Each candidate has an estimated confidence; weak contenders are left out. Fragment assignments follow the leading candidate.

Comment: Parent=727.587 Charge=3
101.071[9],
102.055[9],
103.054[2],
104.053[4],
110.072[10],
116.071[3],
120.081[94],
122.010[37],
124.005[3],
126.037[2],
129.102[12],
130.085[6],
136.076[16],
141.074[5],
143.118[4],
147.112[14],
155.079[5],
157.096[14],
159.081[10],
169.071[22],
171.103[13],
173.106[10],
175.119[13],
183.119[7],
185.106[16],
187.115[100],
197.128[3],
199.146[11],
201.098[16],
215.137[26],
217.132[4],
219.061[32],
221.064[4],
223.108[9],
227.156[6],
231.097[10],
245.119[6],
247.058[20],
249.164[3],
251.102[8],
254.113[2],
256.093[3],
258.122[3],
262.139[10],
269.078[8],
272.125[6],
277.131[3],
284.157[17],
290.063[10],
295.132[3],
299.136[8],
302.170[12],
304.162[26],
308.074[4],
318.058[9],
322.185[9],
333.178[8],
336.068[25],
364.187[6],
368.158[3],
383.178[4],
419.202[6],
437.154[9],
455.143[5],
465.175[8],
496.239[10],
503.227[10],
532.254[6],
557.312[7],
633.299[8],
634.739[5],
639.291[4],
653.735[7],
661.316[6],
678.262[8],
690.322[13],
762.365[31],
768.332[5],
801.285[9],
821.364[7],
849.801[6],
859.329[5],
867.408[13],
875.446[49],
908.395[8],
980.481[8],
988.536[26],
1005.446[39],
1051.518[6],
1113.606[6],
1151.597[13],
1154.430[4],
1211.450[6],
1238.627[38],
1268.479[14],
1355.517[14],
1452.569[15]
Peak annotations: 147.112 (y1), 262.139 (y2), 333.178 (y3), 496.239 (y4), 633.299 (y5), 690.322 (y6), 821.364 (y7), 908.395 (y8), 1005.446 (y9), 503.227 (y9^2), 1154.430 (y10), 1211.450 (y11), 1268.479 (y12), 634.739 (y12^2), 1355.517 (y13), 678.262 (y13^2), 1452.569 (y14), 801.285 (y15^2), 849.801 (y16^2), 336.068 (b3), 129.102 (y1-H2O), 130.085 (y1-NH3), 318.058 (b3-H2O), 102.055 (a1), 308.074 (a3), 299.136 (internal-PSGG), 104.053 (immonium M), 110.072 (immonium H), 120.081 (immonium F), 136.076 (immonium Y)
Candidate: EGC[+45.9877]FPC[+45.9877]PSGGC[+45.9877]PSMGHYADK (confidence 99%)
Mods: methylthio (MMTS) blocking on C3, methylthio (MMTS) blocking on C6 and methylthio (MMTS) blocking on C11; Chemical formula: C88H129N23O28S7; Calculated mass: 2179.7422 Da; Stretches of unproven order: E1-C3
Looks chimeric with: TLSYIITELDER, charge 2, m/z 726.88; its peaks: 175.119 (y1), 215.137 (b2), 302.170 (b3), 304.162 (y2), 661.316 (y5), 762.365 (y6), 875.446 (y7), 988.536 (y8), 1151.597 (y9), 1238.627 (y10)

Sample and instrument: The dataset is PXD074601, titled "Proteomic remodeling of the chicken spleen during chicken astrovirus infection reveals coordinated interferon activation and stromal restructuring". The biological material was derived from Gallus gallus. The sample: strain: specific-pathogen-free White Leghorn; material: spleen; time: 4 days post-infection. Digestion was done with trypsin. Which instrument? Q Exactive.